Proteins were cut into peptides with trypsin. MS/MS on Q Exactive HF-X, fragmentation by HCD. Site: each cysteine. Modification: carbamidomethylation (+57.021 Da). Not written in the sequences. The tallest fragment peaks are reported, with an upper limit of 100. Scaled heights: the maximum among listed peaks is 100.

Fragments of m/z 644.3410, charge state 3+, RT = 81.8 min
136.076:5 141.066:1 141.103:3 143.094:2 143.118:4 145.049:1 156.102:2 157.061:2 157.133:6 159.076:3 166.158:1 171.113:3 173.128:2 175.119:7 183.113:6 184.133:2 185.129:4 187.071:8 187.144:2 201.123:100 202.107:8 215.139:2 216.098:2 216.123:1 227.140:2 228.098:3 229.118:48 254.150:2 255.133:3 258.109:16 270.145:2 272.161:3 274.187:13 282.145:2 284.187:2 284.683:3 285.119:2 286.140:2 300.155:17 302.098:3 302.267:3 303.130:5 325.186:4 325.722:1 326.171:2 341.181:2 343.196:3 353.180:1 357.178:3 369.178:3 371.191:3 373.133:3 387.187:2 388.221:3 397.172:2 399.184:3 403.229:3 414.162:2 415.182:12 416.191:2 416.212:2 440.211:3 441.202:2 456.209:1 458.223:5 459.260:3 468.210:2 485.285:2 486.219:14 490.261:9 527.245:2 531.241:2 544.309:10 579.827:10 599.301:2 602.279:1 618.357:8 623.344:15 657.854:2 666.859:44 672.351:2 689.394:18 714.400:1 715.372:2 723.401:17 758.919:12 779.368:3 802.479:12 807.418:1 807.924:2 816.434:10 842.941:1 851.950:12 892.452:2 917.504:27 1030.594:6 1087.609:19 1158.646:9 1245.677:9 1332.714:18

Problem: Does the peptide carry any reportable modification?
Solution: Yes. Modification list: methylation on K15.

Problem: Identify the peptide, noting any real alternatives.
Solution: {"DLADAISSAGIDVAK[Methyl]SEVR": 0.95, "DLADAISSAGID[Methyl]VAKSEVR": 0.05}

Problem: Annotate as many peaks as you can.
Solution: 141.066 internal SA-H2O | 143.118 internal GI-CO | 157.133 internal LA-CO | 159.076 internal SA | 171.113 internal GI | 175.119 y1 | 185.129 internal LA | 187.071 internal AD | 201.123 a2 | 216.098 internal SAG | 229.118 b2 | 258.109 internal ADA | 272.161 a3 | 274.187 y2 | 282.145 b3-H2O | 286.140 internal GID | 300.155 b3 | 303.130 internal SSAG | 357.178 internal AGID | 371.191 internal LADA | 387.187 a4 | 397.172 b4-H2O | 403.229 y3 | 415.182 b4 | 458.223 a5 | 459.260 y8^2+ | 468.210 b5-H2O | 486.219 b5 | 490.261 y4 | 544.309 y10^2+ | 579.827 y11^2+ | 599.301 b6 | 623.344 y12^2+ | 657.854 y13-H2O^2+ | 666.859 y13^2+ | 714.400 y14-H2O^2+ | 723.401 y14^2+ | 758.919 y15^2+ | 802.479 y7 | 807.924 y16-NH3^2+ | 816.434 y16^2+ | 842.941 y17-H2O^2+ | 851.950 y17^2+ | 917.504 y8 | 1030.594 y9 | 1087.609 y10 | 1158.646 y11 | 1245.677 y12 | 1332.714 y13

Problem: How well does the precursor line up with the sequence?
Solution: The m/z calculates to 644.3409, so the error is +0.2 ppm.

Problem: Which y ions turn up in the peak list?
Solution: y1, y2, y3, y4, y7, y8, y9, y10, y11, y12, y13, y14, y15, y16 and y17.